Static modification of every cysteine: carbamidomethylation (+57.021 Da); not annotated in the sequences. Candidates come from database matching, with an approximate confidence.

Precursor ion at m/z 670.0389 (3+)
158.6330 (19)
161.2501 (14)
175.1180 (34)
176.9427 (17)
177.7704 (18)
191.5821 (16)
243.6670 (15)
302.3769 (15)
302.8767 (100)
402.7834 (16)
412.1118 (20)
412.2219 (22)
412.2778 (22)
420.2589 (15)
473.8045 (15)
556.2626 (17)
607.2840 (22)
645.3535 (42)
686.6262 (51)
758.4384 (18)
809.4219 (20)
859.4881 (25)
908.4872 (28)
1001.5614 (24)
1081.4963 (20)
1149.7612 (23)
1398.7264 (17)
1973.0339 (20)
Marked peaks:
  645.3535 y5
  175.1180 y1
  908.4872 b7
  859.4881 y7
  1001.5614 y9
  809.4219 b6
  758.4384 y6
Possible sequences:
- LKQEYFVVAATLQ(+0.98)DIIR, 0.85
Molecular formula: C93H150N22O27; Calculated mass: 2007.1041 Da; Bond coverage: 7 of 16; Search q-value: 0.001; Neutral mass: 2007.095 Da

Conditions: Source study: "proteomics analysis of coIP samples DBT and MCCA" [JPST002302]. The sample was taken from Mus musculus. Sample conditions: treatment: anti-MCCA antibody pull-down. Peptides were produced with trypsin as the protease. Precursors were fragmented using HCD; instrument: Q Exactive.